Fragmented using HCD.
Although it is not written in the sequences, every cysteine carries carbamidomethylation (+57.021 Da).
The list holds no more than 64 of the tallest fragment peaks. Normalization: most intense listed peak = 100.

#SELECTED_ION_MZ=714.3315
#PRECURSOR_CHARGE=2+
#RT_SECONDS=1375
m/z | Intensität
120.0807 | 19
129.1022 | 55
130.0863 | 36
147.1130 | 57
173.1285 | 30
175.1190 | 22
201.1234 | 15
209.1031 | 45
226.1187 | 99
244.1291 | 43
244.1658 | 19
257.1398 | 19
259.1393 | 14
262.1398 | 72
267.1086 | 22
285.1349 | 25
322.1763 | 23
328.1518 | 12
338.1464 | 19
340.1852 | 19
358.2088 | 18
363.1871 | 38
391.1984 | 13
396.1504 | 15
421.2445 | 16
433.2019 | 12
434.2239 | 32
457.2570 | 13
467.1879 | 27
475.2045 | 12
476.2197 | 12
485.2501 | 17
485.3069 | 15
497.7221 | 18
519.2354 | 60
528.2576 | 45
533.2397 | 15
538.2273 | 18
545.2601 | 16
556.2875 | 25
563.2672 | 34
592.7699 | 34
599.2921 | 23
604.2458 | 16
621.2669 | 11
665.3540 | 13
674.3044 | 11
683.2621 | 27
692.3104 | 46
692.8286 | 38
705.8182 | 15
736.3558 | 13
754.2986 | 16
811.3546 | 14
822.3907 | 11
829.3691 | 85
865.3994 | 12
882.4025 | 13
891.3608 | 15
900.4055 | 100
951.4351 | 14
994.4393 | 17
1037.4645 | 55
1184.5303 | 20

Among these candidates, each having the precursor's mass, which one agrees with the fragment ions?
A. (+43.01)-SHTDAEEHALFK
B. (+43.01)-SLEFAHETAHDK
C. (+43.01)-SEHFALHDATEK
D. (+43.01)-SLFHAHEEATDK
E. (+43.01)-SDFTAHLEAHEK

Best fit: D

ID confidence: 0.99
Fragment matches:
120.0807 → imm(F)
129.1022 → y1-H2O
130.0863 → y1-NH3
147.1130 → y1
209.1031 → internal-HA
226.1187 → b2-H2O
244.1291 → b2
257.1398 → internal-FH-CO
262.1398 → y2
267.1086 → internal-HE
285.1349 → internal-FH
338.1464 → y6-NH3²⁺
363.1871 → y3
391.1984 → b3
396.1504 → internal-HEE
433.2019 → b7²⁺
434.2239 → y4
467.1879 → internal-AHEE
475.2045 → internal-HAHE
497.7221 → b8²⁺
519.2354 → y9²⁺
528.2576 → b4
533.2397 → b9²⁺
545.2601 → y5-H2O
563.2672 → y5
592.7699 → y10²⁺
599.2921 → b5
674.3044 → y6-H2O
692.3104 → y6
705.8182 → parent-NH3²⁺
736.3558 → b6
811.3546 → y7-H2O
829.3691 → y7
865.3994 → b7
882.4025 → y8-H2O
900.4055 → y8
994.4393 → b8
1037.4645 → y9
1184.5303 → y10